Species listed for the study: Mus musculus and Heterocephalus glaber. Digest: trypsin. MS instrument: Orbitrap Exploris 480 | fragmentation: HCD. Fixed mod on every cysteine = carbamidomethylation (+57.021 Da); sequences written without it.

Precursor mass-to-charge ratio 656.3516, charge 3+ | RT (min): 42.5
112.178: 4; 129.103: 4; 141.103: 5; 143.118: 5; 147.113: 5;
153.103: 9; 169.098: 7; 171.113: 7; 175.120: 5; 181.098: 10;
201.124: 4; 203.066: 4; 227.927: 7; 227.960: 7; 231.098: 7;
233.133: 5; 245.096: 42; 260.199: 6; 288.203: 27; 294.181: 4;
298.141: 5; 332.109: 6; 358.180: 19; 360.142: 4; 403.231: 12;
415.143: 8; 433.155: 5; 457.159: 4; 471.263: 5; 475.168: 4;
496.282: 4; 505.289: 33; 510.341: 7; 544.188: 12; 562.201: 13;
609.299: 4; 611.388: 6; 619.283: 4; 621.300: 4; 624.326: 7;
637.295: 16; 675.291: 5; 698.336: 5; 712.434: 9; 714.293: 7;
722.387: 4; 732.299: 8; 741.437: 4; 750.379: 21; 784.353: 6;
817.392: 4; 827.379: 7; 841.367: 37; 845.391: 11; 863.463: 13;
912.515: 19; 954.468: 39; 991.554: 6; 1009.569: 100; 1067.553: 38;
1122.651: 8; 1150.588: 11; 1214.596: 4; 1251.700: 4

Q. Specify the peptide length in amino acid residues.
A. It contains 18 residues.

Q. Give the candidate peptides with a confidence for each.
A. LGISDETEIPAETTHILK
Chance of being right: 0.99

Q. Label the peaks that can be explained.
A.
- 1009.569: y9+
- 505.289: y9++
- 912.515: y8+
- 637.295: int. PAETTH
- 845.391: b8+
- 712.434: y6+
- 153.103: b2-H2O+
- 1122.651: y10+
- 510.341: y4+
- 171.113: b2+
- 827.379: b8-H2O+
- 260.199: y2+
- 991.554: y9-H2O+
- 611.388: y5+
- 332.109: int. SDE
- 147.113: y1+
- 698.336: b7-H2O+
- 298.141: int. PAE
- 143.118: a2+
- 433.155: int. SDET
- 475.168: int. DETE
- 129.103: y1-H2O+
- 817.392: a8+
- 360.142: int. ETE
- 1251.700: y11+
- 496.282: y9-H2O++

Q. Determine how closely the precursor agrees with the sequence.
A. Calculation gives m/z 656.3492, hence an error of +3.6 ppm.

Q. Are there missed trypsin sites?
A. None were missed.